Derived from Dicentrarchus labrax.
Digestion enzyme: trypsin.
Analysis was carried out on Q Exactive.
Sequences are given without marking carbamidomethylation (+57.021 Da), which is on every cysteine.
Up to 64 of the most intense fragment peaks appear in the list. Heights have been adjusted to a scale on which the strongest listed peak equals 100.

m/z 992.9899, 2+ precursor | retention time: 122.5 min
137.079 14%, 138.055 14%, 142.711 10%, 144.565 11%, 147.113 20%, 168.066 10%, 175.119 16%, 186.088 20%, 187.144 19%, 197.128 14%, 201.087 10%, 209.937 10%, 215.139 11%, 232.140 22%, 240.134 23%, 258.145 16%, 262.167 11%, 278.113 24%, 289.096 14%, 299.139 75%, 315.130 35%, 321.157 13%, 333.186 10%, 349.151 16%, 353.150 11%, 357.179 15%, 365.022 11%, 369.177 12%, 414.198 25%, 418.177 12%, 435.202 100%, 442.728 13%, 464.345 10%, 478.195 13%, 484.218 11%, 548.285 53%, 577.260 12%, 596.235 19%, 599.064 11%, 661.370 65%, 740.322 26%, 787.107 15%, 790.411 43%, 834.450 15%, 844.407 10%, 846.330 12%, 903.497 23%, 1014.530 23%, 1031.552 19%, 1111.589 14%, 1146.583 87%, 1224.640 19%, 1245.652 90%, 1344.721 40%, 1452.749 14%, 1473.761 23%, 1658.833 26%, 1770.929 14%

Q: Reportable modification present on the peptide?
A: Negative.

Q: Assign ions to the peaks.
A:
| m/z | ion |
|---|---|
| 147.113 | y1 +K |
| 435.202 | y3 +CQ |
| 548.285 | y4 +L |
| 661.370 | y5 +L |
| 790.411 | y6 +E |
| 903.497 | y7 +I |
| 1031.552 | y8 +Q |
| 1146.583 | y9 +D |
| 1245.652 | y10 +V |
| 1344.721 | y11 +V |
| 1473.761 | y12 +E |
| 1658.833 | y15 +GGA |
| 740.322 | b7 |
| 258.145 | y2-17 |
| 418.177 | y3-17 |
| 1014.530 | y8-17 |
| 299.139 | a2 |
| 186.088 | internal-GGA |
| 201.087 | internal-AE |
| 278.113 | internal-YGG |
| 289.096 | internal-CQ |
| 315.130 | internal-GGAE |
| 349.151 | internal-YGGA |
| 357.179 | internal-DQI |

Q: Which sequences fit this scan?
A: YYGGAEVVDQIELLCQK
ID confidence: very high

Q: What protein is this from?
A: Serine hydroxymethyltransferase (SHMT2, E6ZF77), residues 115 to 131.

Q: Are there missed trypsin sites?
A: Missed sites: 0.

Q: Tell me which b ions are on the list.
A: b7.

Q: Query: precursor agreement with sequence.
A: m/z calculated: 992.9879. Resulting error: +2.0 ppm.